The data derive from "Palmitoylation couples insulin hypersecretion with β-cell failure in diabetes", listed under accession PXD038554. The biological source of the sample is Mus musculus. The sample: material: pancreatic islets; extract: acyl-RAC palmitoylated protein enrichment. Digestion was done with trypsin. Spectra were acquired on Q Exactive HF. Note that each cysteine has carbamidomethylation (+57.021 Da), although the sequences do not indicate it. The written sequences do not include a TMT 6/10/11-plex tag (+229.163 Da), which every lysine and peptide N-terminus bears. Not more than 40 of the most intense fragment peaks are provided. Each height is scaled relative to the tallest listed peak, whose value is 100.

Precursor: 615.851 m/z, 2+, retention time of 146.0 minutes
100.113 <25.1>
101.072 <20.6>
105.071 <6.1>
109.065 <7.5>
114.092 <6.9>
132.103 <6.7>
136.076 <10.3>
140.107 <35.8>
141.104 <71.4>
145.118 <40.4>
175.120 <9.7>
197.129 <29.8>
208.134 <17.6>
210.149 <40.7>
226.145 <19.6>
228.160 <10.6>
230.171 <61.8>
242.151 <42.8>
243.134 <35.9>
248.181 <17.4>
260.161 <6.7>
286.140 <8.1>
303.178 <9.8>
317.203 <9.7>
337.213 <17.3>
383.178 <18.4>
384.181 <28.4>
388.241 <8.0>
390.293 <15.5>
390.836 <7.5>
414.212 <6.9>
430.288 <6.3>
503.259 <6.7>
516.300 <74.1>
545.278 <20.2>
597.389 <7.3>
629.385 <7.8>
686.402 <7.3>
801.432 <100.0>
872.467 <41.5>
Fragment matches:
101.072: Q immonium
114.092: y1-H2O
132.103: y1
230.171: intact tag
242.151: y2-H2O
243.134: y2-NH3
260.161: y2
286.140: int LGD
317.203: b1
388.241: b2
516.300: b3
629.385: b4
686.402: b5
801.432: b6
872.467: b7
Best candidate: SAQLGDAVQL [firm, 99%]
PTMs: only the fixed ones | Molecular formula: C50[13C]4H92N13[15N]O18 | Monoisotopic mass: 1229.6819 Da | Explained intensity: 47% | Backbone bonds with an ion: 9 of 9 | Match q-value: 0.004 | Observed mass: 1229.687 Da | Peptide ends: one end was not made by the enzyme